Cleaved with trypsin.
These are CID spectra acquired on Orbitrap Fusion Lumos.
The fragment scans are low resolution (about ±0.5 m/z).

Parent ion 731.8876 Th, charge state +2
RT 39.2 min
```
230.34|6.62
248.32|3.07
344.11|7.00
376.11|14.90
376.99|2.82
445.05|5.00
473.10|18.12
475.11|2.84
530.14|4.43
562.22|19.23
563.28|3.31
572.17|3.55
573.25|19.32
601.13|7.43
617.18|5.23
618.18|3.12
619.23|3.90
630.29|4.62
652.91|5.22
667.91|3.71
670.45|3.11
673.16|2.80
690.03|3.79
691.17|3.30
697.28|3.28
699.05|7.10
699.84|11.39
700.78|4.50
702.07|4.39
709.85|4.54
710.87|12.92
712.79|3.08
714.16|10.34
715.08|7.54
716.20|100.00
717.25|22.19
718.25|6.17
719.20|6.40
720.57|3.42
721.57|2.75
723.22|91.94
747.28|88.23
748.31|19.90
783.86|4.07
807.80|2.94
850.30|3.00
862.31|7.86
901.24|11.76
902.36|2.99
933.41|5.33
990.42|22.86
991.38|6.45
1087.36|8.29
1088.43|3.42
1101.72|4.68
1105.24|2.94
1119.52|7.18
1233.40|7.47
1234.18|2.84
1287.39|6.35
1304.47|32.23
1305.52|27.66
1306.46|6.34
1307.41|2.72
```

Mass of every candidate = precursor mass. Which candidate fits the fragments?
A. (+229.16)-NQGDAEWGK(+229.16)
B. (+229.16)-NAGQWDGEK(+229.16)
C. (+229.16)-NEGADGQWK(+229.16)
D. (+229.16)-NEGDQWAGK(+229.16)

C, i.e. (+229.16)-NEGADGQWK(+229.16). Matched b and y ions per candidate: 8 for A, 7 for B, 15 for C and 9 for D.

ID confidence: firm, 99%
Marked peaks: 344.11: b1; 376.11: y1; 376.99: y1 isotope; 445.05: a2; 473.10: b2; 530.14: b3; 562.22: y2; 563.28: y2 isotope; 573.25: a4; 601.13: b4; 673.16: y3-NH3; 716.20: b5; 717.25: b5 isotope; 723.22: prec-H2O++; 747.28: y4; 748.31: y4 isotope; 862.31: y5; 901.24: b7; 902.36: b7 isotope; 933.41: y6; 990.42: y7; 991.38: y7 isotope; 1087.36: b8; 1088.43: b8 isotope; 1119.52: y8